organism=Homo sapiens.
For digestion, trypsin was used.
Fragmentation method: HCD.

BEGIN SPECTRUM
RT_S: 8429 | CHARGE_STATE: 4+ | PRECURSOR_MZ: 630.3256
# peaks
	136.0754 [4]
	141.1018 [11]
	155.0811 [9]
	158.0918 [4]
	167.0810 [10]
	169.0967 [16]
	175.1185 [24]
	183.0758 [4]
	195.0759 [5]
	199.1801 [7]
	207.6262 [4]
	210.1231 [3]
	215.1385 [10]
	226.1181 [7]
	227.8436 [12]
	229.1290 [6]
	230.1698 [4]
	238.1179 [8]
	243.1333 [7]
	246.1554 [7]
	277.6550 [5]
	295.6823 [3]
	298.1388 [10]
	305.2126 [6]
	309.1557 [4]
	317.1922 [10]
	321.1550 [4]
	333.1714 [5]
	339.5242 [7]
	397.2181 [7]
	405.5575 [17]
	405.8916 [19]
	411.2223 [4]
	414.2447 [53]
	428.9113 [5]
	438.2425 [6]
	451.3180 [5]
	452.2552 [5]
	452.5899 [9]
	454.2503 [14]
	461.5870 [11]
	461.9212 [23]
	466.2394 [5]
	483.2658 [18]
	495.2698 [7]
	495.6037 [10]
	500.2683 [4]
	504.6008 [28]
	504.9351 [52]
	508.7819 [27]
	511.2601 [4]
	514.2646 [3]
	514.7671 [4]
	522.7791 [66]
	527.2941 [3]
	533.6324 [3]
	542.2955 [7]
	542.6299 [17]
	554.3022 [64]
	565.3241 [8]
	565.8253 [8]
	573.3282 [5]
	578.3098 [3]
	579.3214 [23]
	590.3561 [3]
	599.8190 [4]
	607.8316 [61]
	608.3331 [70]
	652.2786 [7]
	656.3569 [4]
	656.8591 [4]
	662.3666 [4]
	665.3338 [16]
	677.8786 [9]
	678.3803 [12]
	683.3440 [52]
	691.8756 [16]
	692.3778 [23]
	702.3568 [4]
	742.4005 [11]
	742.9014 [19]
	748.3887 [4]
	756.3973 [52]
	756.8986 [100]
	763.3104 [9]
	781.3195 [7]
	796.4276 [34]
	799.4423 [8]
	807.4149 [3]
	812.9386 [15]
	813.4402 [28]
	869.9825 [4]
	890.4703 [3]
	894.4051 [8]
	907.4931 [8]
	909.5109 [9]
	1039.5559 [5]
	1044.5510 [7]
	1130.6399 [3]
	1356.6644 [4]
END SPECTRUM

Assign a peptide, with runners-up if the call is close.
* [TMTpro]-REPYGHLGPAELLEAS[Phospho]PAAR (confidence 99%)

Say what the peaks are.
608.3331: b8++ isotope, 522.7791: b6++, 554.3022: y6-H3PO4, 607.8316: b8++, 414.2447: y4, 683.3440: y7-H3PO4, 756.3973: b11++, 796.4276: y8-H3PO4, 504.6008: b11+++, 813.4402: b12++ isotope, 175.1185: y1, 692.3778: b10++ isotope, 579.3214: b7++, 405.8916: b8+++ isotope, 483.2658: y5-H3PO4, 405.5575: b8+++, 691.8756: b10++, 169.0967: internal-PA, 812.9386: b12++, 454.2503: b5++, 461.5870: b10+++, 141.1018: internal-PA-CO, 317.1922: y3, 215.1385: internal-EL-CO, 298.1388: internal-PAE, 763.3104: y7-H2O, 909.5109: y9-H3PO4, 155.0811: internal-GP, 907.4931: b5, 894.4051: y8, 243.1333: internal-EL, 781.3195: y7, 1044.5510: b6, 397.2181: y4-NH3, 652.2786: y6, 246.1554: y2, 226.1181: internal-GPA, 542.2955: b12+++, 305.2126: cleaved tag, 229.1290: y2-NH3, 277.6550: y6-H3PO4++, 573.3282: b2-NH3, 158.0918: y1-NH3, 207.6262: y4++, 514.7671: b6-NH3++ isotope, 656.8591: b9++ isotope, 411.2223: internal-PAEL, 656.3569: b9++, 136.0754: imm. Y, 514.2646: b6-NH3++, 890.4703: b5-NH3, 590.3561: b2, 295.6823: b2++

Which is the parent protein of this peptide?
Ribosomal oxygenase 1 (RIOX1, Q9H6W3), residues 94 to 113.

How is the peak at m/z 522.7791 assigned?
The identity of the m/z 522.7791 peak is b6++: the first 6 residues (REPYGH), charge 2+.

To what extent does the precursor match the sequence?
Against the calculated m/z of 630.3248, the error is +1.2 ppm.